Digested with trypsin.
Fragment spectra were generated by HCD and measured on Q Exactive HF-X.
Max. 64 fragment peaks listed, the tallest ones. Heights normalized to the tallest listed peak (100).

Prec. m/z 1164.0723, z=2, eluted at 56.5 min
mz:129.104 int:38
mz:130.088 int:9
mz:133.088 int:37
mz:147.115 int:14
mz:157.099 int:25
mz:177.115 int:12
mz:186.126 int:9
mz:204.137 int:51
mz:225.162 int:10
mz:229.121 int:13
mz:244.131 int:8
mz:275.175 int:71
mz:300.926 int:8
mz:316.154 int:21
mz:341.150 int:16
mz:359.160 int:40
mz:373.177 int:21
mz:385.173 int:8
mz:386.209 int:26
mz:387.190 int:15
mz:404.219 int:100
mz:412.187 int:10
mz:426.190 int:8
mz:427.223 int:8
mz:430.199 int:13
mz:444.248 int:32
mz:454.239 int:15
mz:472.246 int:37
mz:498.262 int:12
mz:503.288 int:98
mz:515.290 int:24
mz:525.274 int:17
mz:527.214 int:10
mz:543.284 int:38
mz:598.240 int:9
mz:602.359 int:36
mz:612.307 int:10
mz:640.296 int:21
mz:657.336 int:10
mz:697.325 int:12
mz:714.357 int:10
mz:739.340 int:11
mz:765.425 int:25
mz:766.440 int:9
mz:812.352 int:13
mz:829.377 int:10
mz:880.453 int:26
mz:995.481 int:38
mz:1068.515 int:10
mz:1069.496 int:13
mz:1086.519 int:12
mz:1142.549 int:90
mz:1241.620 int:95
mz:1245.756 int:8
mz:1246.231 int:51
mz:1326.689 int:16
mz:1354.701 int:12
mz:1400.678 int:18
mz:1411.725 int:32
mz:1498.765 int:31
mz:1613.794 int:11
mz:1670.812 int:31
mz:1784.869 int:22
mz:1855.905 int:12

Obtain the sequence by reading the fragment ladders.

From precursor m/z 1164.0723 and charge 2+, the neutral mass comes to 2326.130 Da.

y ions: C-terminus first, starting mass water plus a proton (19.018):
y1 147.115: +128.097 = K
y2 204.137: +57.022 = G
y3 275.175: +71.038 = A
y4 404.219: +129.044 = E
y5 503.288: +99.069 = V
y6 602.359: +99.071 = V
y7 765.425: +163.066 = Y
y8 880.453: +115.028 = D
y9 995.481: +115.028 = D
y10 1142.549: +147.068 = F
y11 1241.620: +99.071 = V
y12 1354.701: +113.081 = L/I
y13 1411.725: +57.024 = G
y14 1498.765: +87.040 = S
y15 1613.794: +115.029 = D
y16 1670.812: +57.018 = G
y17 1784.869: +114.057 = N
y18 1855.905: +71.036 = A
Whole peptide (MH+) minus the last y ion: 471.23 = a gap of unknown composition

b ions, from the N-terminus, starting at a proton (1.007):
b ion 157.099: +156.092 = tentatively R, or G + V, order unknown
b ion 244.131: +87.032 = S
b ion 359.160: +115.029 = D
b ion 472.246: +113.086 = L/I
b ion 543.284: +71.038 = A
b ion 714.357: +171.073 = tentatively G + N, order unknown
b ion 829.377: +115.020 = D
b ion 1086.519: +257.142 = tentatively E + K, or R + T, order unknown

Reading, N- to C-terminus: {156.092}SDLANGDSGLVFDDYVVEAGK (unresolved stretches are given as masses). Read L as L or I.

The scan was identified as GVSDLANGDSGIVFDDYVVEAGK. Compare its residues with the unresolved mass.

156.092: GV, 156.090 by calculation
Its calculated mass is 2326.096 Da, and the precursor gives 2326.130.

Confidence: confident
Assigned peaks: 129.104 a2, 130.088 y1-NH3, 147.115 y1, 157.099 b2, 186.126 y2-H2O, 204.137 y2, 229.121 int(DL), 244.131 b3, 275.175 y3, 316.154 int(SDL), 341.150 b4-H2O, 359.160 b4, 373.177 int(DSGI), 386.209 y4-H2O, 387.190 y4-NH3, 404.219 y4, 444.248 a5, 454.239 b5-H2O, 472.246 b5, 503.288 y5, 515.290 a6, 525.274 b6-H2O, 543.284 b6, 602.359 y6, 612.307 y11-H2O^2, 640.296 b7-NH3, 697.325 b8-NH3, 714.357 b8, 765.425 y7, 812.352 b9-NH3, 829.377 b9, 880.453 y8, 995.481 y9, 1068.515 b12-H2O, 1069.496 b12-NH3, 1086.519 b12, 1142.549 y10, 1241.620 y11, 1354.701 y12, 1411.725 y13, 1498.765 y14, 1613.794 y15, 1670.812 y16, 1784.869 y17, 1855.905 y18